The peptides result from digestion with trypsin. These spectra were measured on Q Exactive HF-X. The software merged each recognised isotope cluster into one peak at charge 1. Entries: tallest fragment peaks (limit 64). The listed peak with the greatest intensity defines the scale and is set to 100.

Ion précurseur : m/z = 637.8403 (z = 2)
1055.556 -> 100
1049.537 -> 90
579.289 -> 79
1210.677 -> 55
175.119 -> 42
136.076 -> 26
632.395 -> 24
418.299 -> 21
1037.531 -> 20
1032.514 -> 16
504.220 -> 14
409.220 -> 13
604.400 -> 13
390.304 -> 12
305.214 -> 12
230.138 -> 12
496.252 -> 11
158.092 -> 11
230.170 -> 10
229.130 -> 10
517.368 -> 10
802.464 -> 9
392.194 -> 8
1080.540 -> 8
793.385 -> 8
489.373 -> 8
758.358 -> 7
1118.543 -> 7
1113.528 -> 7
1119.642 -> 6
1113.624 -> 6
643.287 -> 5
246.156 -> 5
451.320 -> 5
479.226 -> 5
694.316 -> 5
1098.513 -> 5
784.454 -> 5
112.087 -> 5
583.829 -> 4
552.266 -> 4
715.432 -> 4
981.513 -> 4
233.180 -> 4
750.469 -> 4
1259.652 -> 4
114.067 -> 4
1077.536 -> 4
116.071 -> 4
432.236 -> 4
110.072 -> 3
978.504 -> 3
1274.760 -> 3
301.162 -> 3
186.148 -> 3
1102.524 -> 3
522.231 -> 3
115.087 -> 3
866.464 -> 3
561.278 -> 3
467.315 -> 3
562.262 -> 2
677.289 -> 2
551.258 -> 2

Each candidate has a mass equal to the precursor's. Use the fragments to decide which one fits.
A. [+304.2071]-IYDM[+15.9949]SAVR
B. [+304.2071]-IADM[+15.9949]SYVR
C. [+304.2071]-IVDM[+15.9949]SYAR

[+304.2071]-IVDM[+15.9949]SYAR, option C.

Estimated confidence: firm, 99%
Peak identities: immonium R-NH3 at 112.087, immonium Y at 136.076, y1-NH3 at 158.092, y1 at 175.119, y2-NH3 at 229.130, y2 at 246.156, cleaved tag at 305.214, a1 at 390.304, y3-NH3 at 392.194, y3 at 409.220, b1 at 418.299, y4-NH3 at 479.226, a2 at 489.373, y4 at 496.252, b2 at 517.368, y5-CH4SO at 579.289, a3 at 604.400, b3 at 632.395, y5 at 643.287, y6-CH4SO at 694.316, b4-CH4SO at 715.432, y7-CH4SO at 793.385, b5-CH4SO at 802.464, b5 at 866.464